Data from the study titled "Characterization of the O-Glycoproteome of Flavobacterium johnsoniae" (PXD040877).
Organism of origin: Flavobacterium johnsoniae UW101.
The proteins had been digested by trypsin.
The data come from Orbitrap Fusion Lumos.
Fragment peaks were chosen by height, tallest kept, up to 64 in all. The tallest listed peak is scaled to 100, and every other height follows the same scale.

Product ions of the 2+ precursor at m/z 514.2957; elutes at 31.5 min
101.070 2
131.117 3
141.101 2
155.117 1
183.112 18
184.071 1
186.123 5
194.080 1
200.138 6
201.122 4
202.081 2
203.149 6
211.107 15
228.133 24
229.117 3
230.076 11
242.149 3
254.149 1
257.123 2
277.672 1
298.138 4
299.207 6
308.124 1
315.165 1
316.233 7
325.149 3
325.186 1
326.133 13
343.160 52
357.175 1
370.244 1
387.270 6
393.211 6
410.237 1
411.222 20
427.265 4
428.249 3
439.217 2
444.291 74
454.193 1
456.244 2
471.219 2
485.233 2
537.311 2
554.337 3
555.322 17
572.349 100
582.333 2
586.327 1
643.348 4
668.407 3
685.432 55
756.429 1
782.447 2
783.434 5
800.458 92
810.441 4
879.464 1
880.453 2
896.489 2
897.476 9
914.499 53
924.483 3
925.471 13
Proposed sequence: LNDLQGALR(+28.03) (90%)
Modifications: dimethylation on R9 | Chemical formula: C44H78N14O14 | Calculated mass: 1026.5822 Da | Precursor mass error: -5.2 ppm | Bonds covered: 8 of 8 | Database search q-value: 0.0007 | Taxon: Flavobacterium johnsoniae
Peak annotations:
101.070	Q immonium
186.123	y1-NH3
200.138	a2
201.122	DL-CO internal
202.081	ND-CO internal
203.149	y1
211.107	b2-NH3
228.133	b2
229.117	DL internal
230.076	ND internal
242.149	LQ internal
257.123	QGA internal
299.207	y2-NH3
315.165	a3
316.233	y2
325.149	b3-H2O
326.133	b3-NH3
343.160	b3
357.175	DLQ internal
370.244	y3-NH3
387.270	y3
427.265	y4-NH3
428.249	a4
439.217	b4-NH3
444.291	y4
456.244	b4
471.219	NDLQ internal
555.322	y5-NH3
572.349	y5
668.407	y6-NH3
685.432	y6
782.447	y7-H2O
783.434	y7-NH3
800.458	y7
896.489	y8-H2O
897.476	y8-NH3
914.499	y8